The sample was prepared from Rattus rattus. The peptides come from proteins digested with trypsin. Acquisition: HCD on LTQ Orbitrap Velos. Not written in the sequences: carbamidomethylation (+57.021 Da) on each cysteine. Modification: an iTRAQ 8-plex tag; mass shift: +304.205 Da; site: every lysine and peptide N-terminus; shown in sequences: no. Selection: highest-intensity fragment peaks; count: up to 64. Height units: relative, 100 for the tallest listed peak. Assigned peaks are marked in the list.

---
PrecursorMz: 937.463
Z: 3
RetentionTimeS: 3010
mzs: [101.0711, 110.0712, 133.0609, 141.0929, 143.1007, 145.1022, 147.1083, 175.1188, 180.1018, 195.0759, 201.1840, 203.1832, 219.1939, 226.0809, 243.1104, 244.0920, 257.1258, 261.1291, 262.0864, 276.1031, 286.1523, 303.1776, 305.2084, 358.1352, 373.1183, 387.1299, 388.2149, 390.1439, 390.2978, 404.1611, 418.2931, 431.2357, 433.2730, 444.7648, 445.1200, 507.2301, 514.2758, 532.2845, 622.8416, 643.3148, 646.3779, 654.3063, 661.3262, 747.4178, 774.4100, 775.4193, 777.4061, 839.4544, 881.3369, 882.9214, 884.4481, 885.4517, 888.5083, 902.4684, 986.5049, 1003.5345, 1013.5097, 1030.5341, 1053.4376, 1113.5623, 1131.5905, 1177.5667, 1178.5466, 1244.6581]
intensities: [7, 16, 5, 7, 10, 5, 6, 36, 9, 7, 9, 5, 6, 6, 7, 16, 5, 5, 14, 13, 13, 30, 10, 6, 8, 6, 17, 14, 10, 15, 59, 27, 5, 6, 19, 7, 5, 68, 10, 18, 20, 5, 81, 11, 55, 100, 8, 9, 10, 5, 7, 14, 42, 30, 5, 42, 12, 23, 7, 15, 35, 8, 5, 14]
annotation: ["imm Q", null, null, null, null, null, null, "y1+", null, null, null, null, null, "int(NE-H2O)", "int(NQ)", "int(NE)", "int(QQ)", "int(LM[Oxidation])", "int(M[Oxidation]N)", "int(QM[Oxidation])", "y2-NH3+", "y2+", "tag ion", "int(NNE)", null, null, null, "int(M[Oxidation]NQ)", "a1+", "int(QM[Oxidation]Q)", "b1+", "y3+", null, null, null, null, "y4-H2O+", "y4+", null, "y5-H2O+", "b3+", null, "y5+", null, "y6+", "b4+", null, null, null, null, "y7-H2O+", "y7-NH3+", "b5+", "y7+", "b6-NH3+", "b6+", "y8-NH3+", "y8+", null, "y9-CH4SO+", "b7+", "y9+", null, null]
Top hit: INNEIDQLM[Oxidation]NQM[Oxidation]QQIETQQR
ID confidence: very high
Chemical formula: C107[13C]7H192N35[15N]O42S2; Explained intensity: 78%; From protein: Structural maintenance of chromosomes protein 3 (Smc3, P97690); Location: 707-726